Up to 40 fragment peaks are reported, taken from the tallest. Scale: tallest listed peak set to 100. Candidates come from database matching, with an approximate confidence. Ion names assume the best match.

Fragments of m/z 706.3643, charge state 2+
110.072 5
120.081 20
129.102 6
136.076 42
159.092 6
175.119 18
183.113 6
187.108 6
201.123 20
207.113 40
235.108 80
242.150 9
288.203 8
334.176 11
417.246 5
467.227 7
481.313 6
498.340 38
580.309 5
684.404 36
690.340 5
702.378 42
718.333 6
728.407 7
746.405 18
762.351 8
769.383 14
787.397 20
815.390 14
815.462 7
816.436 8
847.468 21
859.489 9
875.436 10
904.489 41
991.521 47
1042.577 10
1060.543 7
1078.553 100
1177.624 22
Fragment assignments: 175.119 = y1 +R, 288.203 = y2 +I, 498.340 = y4 +PL, 684.404 = y6 +GE, 847.468 = y7 +Y, 904.489 = y8 +G, 991.521 = y9 +S, 1078.553 = y10 +S, 1177.624 = y11 +V, 235.108 = b2 +YA, 334.176 = b3 +V, 481.313 = y4-NH3, 1060.543 = y10-H2O, 580.309 = y11-H2O 2+, 207.113 = a2, 187.108 = int VS, 136.076 = imm. Y
Interpretation: YAVSSGYGEPLIR
Match confidence: 0.99
Mods: none
Molecular formula: C64H98N16O20
Precursor mass error: -0.2 ppm
Observed mass: 1410.714 Da
Residues the ladder does not order: Y1-A2, G8-E9, P10-L11

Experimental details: The biological source of the sample is Trypanosoma brucei. The sample: material: cells; time: bloodstream form. Enzyme: trypsin. Measured on Q Exactive. Where isotope peaks gave a fragment's charge, it was converted to its singly charged m/z.